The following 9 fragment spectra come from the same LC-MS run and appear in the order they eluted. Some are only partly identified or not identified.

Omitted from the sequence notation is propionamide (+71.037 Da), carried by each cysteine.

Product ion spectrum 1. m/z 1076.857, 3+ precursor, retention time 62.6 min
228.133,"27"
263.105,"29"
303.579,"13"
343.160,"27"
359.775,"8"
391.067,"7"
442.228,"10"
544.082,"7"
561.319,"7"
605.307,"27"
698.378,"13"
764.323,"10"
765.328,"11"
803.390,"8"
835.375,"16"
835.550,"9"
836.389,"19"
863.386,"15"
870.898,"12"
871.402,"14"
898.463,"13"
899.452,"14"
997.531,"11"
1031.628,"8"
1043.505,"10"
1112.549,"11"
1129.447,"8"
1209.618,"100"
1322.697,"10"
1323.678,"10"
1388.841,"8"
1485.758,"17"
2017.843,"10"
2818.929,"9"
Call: NLDVVFM[+15.9949]AHPSQENAAYLPDVAEHDVTVK with an M+3 precursor (strong)
Fragment assignments: y11 1209.618; y11 2+ 605.307; b2 228.133; b3 343.160; y13 1485.758; b15 2+ 835.375; b16 2+ isotope 871.402; y6 698.378; y8 898.463; b16 2+ 870.898; y9 997.531; y10 1112.549; b4 442.228; y12 1322.697; b9 1043.505; y5 561.319

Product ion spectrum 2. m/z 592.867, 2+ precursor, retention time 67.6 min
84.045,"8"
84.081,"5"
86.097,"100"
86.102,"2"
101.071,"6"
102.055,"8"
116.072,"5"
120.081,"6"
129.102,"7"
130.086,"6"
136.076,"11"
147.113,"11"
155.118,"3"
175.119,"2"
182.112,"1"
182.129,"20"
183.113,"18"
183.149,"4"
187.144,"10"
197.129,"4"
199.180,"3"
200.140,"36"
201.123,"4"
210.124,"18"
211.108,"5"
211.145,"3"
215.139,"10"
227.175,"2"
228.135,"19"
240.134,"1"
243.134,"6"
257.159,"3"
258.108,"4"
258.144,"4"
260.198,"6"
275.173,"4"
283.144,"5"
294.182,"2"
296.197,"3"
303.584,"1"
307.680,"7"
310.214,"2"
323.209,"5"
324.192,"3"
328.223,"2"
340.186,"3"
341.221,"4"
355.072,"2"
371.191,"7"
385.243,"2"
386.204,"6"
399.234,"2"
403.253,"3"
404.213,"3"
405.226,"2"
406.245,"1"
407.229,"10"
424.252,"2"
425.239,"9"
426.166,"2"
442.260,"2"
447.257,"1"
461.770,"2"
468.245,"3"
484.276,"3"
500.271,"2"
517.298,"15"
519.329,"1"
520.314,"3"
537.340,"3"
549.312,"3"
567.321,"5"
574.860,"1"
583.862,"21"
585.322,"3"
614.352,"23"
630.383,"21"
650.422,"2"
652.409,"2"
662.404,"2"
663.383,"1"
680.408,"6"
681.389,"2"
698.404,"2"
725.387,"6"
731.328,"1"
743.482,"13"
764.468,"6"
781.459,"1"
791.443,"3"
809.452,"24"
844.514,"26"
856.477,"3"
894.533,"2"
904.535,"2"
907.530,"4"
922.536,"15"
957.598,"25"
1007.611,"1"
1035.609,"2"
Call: QVITLLNE[+14.0157]LK (strong)
Fragment assignments: L/I immonium 86.097; a2 200.140; y7 844.514; y8 957.598; y5 630.383; p-H2O 2+ 583.862; b2 228.135; b2-H2O 210.124; y4 517.298; y1 147.113; internal IT-CO 187.144; internal IT 215.139; b4-NH3 425.239; Q-NH3 immonium 84.045; y1-H2O 129.102; internal LNE[+14.0157] 371.191; b7-H2O 764.468; y2 260.198; a1 101.071; y1-NH3 130.086; K-NH3 immonium 84.081; b3-H2O 323.209; b2-NH3 211.108; internal NE[+14.0157] 258.108; b8-H2O 907.530; internal IT-H2O 197.129; b3 341.221; y3 403.253; b3-NH3 324.192; internal LL-CO 199.180; b5-H2O 537.340; internal LLNE[+14.0157] 484.276; b4-H2O 424.252; internal LL 227.175; y4-NH3 500.271; b6-H2O 650.422; y3-H2O 385.243; internal ITL 328.223; internal ITL-H2O 310.214

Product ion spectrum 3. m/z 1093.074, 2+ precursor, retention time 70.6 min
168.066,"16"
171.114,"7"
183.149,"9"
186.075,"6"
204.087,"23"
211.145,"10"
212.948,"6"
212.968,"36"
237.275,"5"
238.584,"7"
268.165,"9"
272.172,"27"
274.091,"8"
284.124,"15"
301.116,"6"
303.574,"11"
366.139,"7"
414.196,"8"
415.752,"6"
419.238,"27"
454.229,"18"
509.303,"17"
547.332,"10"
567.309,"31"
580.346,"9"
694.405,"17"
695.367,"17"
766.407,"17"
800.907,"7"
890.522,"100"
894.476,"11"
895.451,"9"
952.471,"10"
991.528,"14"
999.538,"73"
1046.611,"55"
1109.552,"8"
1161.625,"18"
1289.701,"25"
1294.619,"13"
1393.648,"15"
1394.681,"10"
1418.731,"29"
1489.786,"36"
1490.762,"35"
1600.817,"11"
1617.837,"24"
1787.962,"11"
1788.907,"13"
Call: ADPLGLQAEQDGVPVFKFPR with an M+1 precursor (very strong)
Fragment assignments: y7 890.522; y18 2+ 999.538; y9 1046.611; y13 1489.786; b15 1490.762; b6 567.309; y12 1418.731; y2 272.172; y3 419.238; y11 1289.701; y14 1617.837; y10 1161.625; b5 454.229; internal PLGLQ 509.303; b8 766.407; y5 694.405; b7 695.367; b3 284.124; b13 1294.619; y16 2+ 894.476; y16 1787.962; y14-NH3 1600.817; y4 547.332; internal PL 211.145; internal PLGLQA 580.346; internal PLG 268.165; internal PL-CO 183.149; b9 895.451; y14-NH3 2+ 800.907; internal LG 171.114; internal QDG 301.116

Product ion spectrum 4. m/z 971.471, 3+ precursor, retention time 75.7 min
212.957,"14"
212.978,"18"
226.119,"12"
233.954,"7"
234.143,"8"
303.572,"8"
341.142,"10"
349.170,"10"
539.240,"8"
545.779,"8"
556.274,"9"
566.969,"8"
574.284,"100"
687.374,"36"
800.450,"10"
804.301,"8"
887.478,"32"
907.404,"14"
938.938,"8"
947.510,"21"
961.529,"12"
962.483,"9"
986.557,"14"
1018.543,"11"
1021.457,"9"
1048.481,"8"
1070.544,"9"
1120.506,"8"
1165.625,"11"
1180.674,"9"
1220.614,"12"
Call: DKPSGINMEGEFLTTASM[+15.9949]VSILPQDSK with an M+1 precursor (weak); else DKPSGIN[+0.9840]MEGEFLTTASM[+15.9949]VSILPQDSK (very weak); else DKPSGINM[+15.9949]EGEFLTTASMVSILPQDSK with an M+1 precursor (very weak)
Fragment assignments for the leading candidate: y5 574.284; y6 687.374; y8 887.478; y9 986.557; b2-H2O 226.119; y11 1220.614; internal PQD 341.142; y7 800.450; y3 349.170; y5-H2O 556.274; y2 234.143

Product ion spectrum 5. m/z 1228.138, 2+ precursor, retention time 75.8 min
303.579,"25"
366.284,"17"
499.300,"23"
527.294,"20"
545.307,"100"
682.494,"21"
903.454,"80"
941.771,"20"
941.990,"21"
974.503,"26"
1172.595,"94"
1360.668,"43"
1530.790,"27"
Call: GLWGLVNNAGISTPTAPNEW[+15.9949]LTK (very weak)
Fragment assignments: y4-H2O 545.307; y10 1172.595; y7 903.454; y12 1360.668; y14 1530.790; y8 974.503; a5 499.300; b5 527.294

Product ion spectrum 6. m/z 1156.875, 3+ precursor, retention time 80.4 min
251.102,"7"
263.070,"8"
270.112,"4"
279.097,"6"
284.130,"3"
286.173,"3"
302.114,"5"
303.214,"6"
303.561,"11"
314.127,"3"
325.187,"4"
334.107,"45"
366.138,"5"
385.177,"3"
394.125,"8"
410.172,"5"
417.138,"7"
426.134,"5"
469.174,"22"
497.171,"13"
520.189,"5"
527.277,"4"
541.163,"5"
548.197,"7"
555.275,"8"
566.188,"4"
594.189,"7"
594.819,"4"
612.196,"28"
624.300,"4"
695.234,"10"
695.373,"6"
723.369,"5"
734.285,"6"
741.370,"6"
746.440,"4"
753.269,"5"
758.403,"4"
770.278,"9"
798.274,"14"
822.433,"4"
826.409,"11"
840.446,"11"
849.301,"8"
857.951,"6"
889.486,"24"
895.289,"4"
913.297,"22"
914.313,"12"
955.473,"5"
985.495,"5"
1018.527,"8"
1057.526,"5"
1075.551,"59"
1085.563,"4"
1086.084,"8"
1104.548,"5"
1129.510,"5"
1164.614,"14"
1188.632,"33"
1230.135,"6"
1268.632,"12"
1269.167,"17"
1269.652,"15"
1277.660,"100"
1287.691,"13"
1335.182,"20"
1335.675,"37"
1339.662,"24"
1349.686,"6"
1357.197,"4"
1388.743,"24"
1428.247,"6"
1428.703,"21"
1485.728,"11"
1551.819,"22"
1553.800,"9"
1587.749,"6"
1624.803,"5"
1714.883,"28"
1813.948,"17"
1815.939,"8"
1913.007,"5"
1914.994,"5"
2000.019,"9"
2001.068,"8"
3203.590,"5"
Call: AM[+15.9949]DYDWDPEGTGLSVVYYTVLGEGSNSGAIKR with an M+2 precursor (very strong)
Fragment assignments: y25 2+ 1277.660; y11 1075.551; b3 334.107; y26 2+ isotope 1335.675; y12 1188.632; y16 1714.883; b5 612.196; y9 889.486; y14 1388.743; y15 1551.819; a4 469.174; b7 913.297; y26 2+ 1335.182; y25-NH3 2+ 1269.167; y17 1813.948; y23 2+ 1164.614; b6 798.274; y13 1287.691; b4 497.171; y28 2+ 1485.728; y19 2000.019; a6 770.278; internal PEGTGL 555.275; y10 1018.527; b7-CH4SO 849.301; internal DYD 394.125; internal M[+15.9949]D 263.070; b5-H2O 594.189; internal DWD 417.138; b5-CH4SO 548.197; internal DY-CO 251.102; y16 2+ 857.951; y2 303.214; internal DY 279.097; internal M[+15.9949]DY 426.134; internal DW 302.114; y11-H2O 1057.526; internal M[+15.9949]DYD 541.163; y18 1913.007; y30 2+ 1624.803; b7-H2O 895.289; y21 2+ 1085.563; y12 2+ 594.819

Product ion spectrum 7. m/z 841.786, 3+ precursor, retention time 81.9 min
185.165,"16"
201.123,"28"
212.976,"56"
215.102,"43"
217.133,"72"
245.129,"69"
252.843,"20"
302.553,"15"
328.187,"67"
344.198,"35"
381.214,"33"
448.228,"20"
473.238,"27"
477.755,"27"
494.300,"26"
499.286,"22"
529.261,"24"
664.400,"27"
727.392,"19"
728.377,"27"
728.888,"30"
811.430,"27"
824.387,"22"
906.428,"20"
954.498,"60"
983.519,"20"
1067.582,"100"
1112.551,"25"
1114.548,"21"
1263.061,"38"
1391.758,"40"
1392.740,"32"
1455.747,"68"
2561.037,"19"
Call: KLEQPMNLIPFVETAM[+15.9949]GLLSFK with an M+1 precursor (strong)
Fragment assignments: b9 1067.582; internal PF-CO 217.133; internal PF 245.129; y13 1455.747; b8 954.498; y13-CH4SO 1391.758; internal PFV 344.198; y3 381.214; b12-H2O 1392.740; internal LS 201.123; b8 2+ 477.755; y6 664.400; internal PFVE 473.238; y13 2+ 728.377; y7 811.430; y4 494.300; y10 1112.551; b4 499.286; b7-NH3 824.387; y9 983.519; b6 727.392

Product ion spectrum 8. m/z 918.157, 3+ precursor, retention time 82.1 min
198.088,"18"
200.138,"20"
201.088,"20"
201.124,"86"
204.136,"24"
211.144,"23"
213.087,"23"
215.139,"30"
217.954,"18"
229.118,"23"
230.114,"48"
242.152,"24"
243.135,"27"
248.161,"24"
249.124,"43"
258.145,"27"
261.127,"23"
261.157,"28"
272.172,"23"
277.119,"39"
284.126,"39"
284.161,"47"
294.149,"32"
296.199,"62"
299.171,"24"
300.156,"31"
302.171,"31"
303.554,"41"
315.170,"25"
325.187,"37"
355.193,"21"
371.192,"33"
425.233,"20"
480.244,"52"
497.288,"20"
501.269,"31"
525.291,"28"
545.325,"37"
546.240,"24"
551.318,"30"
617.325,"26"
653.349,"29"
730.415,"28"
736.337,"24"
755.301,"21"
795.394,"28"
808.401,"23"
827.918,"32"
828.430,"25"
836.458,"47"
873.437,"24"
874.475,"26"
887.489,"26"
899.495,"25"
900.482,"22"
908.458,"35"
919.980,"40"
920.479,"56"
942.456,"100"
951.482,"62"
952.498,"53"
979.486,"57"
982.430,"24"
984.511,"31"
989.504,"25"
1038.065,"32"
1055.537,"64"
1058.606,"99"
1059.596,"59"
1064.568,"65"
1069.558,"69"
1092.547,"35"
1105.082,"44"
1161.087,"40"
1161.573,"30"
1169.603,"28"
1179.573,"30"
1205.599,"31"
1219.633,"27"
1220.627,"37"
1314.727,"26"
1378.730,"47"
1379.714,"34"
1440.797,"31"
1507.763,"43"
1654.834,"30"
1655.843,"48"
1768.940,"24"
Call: ISLTQAGLEALFESNLLDDLKSVM[+15.9949]K with an M+1 precursor (very strong)
Fragment assignments: b2 201.124; y19 2+ 1069.558; y9 1064.568; y8 951.482; b3-H2O 296.199; y16 2+ isotope 920.479; y4 480.244; y14 isotope 1655.843; internal SLT-H2O 284.161; y12 1378.730; y7 836.458; y20 2+ 1105.082; y13 1507.763; y16 2+ 919.980; y2-NH3 277.119; internal AGLE 371.192; y14 2+ 827.918; y2 294.149; y17 2+ 984.511; internal GLE 300.156; internal SLT 302.171; y14 1654.834; y22 2+ 1219.633; y8-CH4SO 887.489; y12-CH4SO 1314.727; internal AGL 242.152

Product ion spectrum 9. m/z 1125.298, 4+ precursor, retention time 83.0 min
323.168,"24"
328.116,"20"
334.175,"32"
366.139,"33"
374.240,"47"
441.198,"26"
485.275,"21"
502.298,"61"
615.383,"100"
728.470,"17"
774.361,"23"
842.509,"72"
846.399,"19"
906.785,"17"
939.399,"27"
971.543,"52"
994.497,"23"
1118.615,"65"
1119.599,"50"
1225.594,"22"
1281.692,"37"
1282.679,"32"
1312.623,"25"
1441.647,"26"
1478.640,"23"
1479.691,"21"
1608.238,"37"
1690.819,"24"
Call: IGYPDDIISNDDKLN[+0.9840]KEYLELSYQEEEYFENIIQNLK with an M+2 precursor (very weak); else IGYPDDIISN[+0.9840]DDKLNKEYLELSYQEEEYFENIIQNLK with an M+2 precursor (very weak); else IGYPDDIISNDDKLNKEYLELSYQEEEYFENIIQNLK with an M+3 precursor (very weak)
Fragment assignments for the leading candidate: y5 615.383; y7 842.509; y9 1118.615; y4 502.298; y8 971.543; y3 374.240; b27 2+ 1608.238; y10 1281.692; b3 334.175; internal PDDI 441.198; b7 774.361; b21 2+ 1225.594; y4-NH3 485.275; internal PDD 328.116; b22 3+ 846.399; y6 728.470

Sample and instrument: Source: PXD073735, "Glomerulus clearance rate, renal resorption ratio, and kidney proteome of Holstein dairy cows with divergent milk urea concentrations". Origin (species): Bos taurus. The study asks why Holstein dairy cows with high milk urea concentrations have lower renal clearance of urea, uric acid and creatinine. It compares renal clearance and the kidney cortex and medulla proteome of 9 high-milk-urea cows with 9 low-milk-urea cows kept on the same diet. Sample conditions: strain: German Holstein; material: kidney cortex and medulla; medium: total mixed ration, 15% crude protein. Digest: trypsin. Tandem mass spectra were obtained on Q Exactive HF.